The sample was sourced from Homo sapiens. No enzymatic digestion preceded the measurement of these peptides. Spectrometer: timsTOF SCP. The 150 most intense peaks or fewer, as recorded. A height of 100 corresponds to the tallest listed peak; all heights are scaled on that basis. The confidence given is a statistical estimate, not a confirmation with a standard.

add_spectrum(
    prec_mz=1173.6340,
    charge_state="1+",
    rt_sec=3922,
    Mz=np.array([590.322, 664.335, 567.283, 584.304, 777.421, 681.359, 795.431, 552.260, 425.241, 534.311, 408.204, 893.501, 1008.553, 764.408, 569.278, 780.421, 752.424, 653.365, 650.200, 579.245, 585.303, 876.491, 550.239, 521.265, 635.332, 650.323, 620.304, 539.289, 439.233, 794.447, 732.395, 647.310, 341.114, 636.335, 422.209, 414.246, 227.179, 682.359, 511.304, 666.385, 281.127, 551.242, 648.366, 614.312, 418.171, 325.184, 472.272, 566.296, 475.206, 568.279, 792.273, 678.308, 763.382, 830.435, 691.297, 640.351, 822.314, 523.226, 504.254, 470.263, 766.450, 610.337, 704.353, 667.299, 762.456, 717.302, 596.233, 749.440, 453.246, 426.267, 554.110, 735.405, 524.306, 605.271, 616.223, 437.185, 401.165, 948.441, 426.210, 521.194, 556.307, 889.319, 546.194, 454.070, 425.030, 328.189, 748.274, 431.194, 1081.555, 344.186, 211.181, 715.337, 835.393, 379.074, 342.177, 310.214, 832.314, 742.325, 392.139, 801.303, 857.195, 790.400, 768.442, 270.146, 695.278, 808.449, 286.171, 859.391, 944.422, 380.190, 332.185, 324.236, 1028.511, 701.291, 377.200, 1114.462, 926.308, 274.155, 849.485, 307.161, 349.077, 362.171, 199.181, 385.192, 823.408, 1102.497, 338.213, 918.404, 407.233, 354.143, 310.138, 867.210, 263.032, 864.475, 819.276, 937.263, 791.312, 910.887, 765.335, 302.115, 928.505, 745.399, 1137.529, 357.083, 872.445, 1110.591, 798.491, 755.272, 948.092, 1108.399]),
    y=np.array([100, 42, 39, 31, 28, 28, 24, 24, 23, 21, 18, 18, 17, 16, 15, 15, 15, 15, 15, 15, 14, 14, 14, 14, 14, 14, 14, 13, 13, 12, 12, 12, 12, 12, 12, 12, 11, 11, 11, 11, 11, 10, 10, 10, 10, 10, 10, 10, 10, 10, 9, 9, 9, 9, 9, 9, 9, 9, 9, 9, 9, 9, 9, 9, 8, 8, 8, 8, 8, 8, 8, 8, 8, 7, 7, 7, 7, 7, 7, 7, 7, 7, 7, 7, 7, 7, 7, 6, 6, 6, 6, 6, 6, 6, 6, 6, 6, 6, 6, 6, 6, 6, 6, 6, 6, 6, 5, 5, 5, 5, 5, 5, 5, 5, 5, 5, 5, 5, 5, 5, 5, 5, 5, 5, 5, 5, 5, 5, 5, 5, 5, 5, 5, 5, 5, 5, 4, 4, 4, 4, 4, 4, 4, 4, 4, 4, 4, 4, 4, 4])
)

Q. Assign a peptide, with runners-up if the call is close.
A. {"ILENNPLVDF": "confident, 99%"}

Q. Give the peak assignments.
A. 380.190 is y3+, 590.322 is y5+, 704.353 is y6+, 227.179 is b2+, 470.263 is b4+, 584.304 is b5+, 681.359 is b6+, 794.447 is b7+, 893.501 is b8+, 1008.553 is b9+, 362.171 is y3-H2O+, 566.296 is b5-H2O+, 567.283 is b5-NH3+, 664.335 is b6-NH3+, 777.421 is b7-NH3+, 876.491 is b8-NH3+, 199.181 is a2+, 556.307 is a5+, 653.365 is a6+, 766.450 is a7+, 310.214 is int. PLV, 325.184 is int. NPL, 328.189 is int. LVD, 425.241 is int. PLVD, 439.233 is int. NNPL, 568.279 is b5-NH3+ M+1, 585.303 is b5+ M+1, 682.359 is b6+ M+1

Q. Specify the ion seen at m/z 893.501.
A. The identity of the m/z 893.501 peak is b8+: the first 8 residues (ILENNPLV), charge 1+.